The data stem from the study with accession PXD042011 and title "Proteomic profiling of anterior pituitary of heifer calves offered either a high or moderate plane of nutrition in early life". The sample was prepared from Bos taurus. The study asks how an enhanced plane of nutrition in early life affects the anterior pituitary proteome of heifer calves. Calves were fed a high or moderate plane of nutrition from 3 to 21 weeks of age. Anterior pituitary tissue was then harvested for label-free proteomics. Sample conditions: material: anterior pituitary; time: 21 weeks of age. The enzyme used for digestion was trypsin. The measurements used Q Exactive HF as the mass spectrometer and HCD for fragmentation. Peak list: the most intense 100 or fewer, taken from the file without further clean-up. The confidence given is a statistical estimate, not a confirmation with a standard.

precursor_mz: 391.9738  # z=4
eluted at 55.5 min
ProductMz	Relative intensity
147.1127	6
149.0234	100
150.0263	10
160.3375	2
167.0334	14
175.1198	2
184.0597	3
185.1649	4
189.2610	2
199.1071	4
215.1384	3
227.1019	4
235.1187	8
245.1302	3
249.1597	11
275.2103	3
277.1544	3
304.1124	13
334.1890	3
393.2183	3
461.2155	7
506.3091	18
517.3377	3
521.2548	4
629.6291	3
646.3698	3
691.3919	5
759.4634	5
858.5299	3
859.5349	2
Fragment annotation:
147.11  y1
275.21  y2
517.34  y4
646.37  y5
759.46  y6
858.53  y7
245.13  b2
859.53  y7 M+1
Putative peptide: FPEPHVVLEELKK (strong)
Formula: C74H117N17O20 | Calculated mass: 1563.8661 Da | Share of listed intensity explained: 11% | Bonds covered: 7 of 12 | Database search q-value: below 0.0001 | Protein's organism: Bos taurus | Neutral mass: 1563.866 Da | Order not shown by the fragments: F1-P2, E3-V6, E10-L11